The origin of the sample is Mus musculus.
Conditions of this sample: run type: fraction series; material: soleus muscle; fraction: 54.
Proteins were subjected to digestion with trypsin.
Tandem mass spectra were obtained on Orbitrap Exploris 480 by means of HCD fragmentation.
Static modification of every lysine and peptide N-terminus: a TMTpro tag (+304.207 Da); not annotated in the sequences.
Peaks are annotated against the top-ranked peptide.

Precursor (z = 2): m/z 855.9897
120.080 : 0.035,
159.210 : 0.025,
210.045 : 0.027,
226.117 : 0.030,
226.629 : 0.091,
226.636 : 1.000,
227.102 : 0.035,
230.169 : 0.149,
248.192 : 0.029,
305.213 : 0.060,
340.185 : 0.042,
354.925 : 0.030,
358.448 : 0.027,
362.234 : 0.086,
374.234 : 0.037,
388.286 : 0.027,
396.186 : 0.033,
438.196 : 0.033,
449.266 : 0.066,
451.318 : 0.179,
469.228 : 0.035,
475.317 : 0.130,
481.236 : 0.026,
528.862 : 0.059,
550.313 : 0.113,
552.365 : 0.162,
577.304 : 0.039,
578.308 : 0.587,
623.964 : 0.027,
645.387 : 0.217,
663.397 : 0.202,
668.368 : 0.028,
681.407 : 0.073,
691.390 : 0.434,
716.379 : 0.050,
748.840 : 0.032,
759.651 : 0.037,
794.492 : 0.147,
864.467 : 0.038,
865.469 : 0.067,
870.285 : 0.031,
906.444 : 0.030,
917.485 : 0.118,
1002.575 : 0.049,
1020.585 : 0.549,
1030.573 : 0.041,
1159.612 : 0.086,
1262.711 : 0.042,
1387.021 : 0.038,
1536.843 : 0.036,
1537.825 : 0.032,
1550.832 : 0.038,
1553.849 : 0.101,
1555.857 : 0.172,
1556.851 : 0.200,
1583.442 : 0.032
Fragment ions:
m/z 451.318: y1 +K
m/z 552.365: y2 +T
m/z 681.407: y3 +E
m/z 794.492: y4 +L
m/z 1020.585: y6 +PE
m/z 1262.711: y8 +EI
m/z 362.234: b1 +G
m/z 449.266: b2 +S
m/z 578.308: b3 +E
m/z 691.390: b4 +I
m/z 917.485: b6 +PE
m/z 1030.573: b7 +L
m/z 1159.612: b8 +E
m/z 663.397: y3-H2O
m/z 1002.575: y6-H2O
m/z 550.313: a3
m/z 227.102: internal PE
m/z 340.185: internal EIP
m/z 469.228: internal EIPE
m/z 305.213: whole tag
ID: GSEIPELETK
Est. probability: 0.99
PTMs: only the fixed ones
Calculated monoisotopic mass: 1709.9697 Da
Precursor error: -2.8 ppm
Intensity explained: 51%
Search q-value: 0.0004
Precursor neutral mass: 1709.965 Da